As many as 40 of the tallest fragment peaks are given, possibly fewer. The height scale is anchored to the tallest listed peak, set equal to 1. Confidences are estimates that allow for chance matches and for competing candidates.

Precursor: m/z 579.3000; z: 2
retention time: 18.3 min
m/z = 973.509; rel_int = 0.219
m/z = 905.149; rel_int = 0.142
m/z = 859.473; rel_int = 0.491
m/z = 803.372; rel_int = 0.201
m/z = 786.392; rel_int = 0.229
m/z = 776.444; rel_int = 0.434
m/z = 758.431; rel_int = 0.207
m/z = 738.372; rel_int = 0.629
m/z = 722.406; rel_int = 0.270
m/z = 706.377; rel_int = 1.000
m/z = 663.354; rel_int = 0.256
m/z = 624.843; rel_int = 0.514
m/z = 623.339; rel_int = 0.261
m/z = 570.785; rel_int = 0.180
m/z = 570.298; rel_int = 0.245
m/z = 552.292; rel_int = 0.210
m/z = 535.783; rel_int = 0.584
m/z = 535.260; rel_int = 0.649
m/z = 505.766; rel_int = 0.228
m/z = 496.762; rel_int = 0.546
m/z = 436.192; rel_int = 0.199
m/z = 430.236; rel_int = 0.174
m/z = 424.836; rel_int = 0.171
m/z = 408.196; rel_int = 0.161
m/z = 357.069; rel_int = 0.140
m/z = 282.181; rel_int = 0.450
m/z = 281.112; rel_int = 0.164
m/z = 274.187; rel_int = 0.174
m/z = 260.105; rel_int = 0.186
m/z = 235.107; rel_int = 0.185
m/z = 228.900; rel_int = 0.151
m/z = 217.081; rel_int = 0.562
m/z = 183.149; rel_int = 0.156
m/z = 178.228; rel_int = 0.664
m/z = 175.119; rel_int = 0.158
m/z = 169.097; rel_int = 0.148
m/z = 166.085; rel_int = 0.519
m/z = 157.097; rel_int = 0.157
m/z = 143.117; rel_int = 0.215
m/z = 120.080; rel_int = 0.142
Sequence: SPNHVKITDF (99%)
Modified residues: none
Theoretical neutral mass: 1156.5877 Da
Mass error: -1.9 ppm
Bond coverage: 9 of 9
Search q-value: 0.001
Precursor neutral mass: 1156.585 Da
Specificity: one end was not made by the enzyme
Annotation:
* 535.260 = b5
* 535.783 = y9(2+)
* 217.081 = internal TD
* 496.762 = b9(2+)
* 166.085 = y1
* 859.473 = y7
* 776.444 = b7
* 722.406 = y6
* 623.339 = y5
* 663.354 = b6
* 570.298 = precursor-H2O(2+)
* 973.509 = y8
* 758.431 = b7-H2O
* 436.192 = b4
* 570.785 = precursor-NH3(2+)
* 430.236 = y7(2+)
* 281.112 = y2
* 408.196 = a4
* 157.097 = a2
* 120.080 = immonium F

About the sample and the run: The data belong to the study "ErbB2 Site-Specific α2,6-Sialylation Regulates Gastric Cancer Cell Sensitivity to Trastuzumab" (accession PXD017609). Sample source (organism): Homo sapiens. The sample: material: ErbB2 immunoprecipitate, gel band. The digestion used trypsin. The peptide ions were fragmented by HCD; the mass spectrometer was Orbitrap Fusion.